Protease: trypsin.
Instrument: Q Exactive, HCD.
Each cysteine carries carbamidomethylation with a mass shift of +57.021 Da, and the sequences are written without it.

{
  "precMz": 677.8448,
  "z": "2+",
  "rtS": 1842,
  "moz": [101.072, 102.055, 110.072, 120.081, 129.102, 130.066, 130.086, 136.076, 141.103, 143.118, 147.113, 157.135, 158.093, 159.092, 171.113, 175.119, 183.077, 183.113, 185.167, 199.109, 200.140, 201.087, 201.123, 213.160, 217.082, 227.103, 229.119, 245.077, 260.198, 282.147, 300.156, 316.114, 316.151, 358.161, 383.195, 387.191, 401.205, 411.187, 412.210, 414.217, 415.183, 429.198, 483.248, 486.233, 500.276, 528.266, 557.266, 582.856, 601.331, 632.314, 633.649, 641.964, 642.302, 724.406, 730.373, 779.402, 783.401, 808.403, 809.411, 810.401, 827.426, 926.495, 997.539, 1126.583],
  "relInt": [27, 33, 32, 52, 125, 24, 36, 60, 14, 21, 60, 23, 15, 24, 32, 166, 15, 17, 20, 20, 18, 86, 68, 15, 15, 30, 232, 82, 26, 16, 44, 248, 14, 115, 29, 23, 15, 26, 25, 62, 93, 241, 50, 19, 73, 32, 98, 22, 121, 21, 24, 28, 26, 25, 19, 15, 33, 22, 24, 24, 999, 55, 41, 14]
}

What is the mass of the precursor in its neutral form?
The value is 1353.675 Da, the product of (m/z − 1.00728) and 2.

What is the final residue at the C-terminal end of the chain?
That is arginine (R).

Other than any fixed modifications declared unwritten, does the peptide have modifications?
No, there is none to report.

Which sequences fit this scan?
  LDEAVPETPLDR - 99%

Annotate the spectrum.
ion	m/z
Imm-E	102.055
int. AV-CO	143.118
y1-NH3	158.093
int. AV	171.113
y1	175.119
int. EA-H2O	183.077
int. TP	199.109
int. EA	201.087
a2	201.123
int. DE-CO	217.082
int. PE	227.103
b2	229.119
int. DE	245.077
int. EAV-H2O	282.147
int. EAV	300.156
int. DEA	316.114
b3	358.161
a4	401.205
b4-H2O	411.187
y7^2	414.217
int. DEAV	415.183
b4	429.198
b5	528.266
y5	601.331
y6	730.373
y7-H2O	809.411
y7-NH3	810.401
y7	827.426
y8	926.495
y9	997.539
y10	1126.583

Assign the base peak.
The ion at m/z 827.426 is y7, corresponding to the last 7 residues (PETPLDR), charge 1+.

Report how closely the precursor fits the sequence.
A theoretical m/z of 677.8461 puts the error at -1.9 ppm.

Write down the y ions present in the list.
y1, y5, y6, y7, y8, y9 and y10.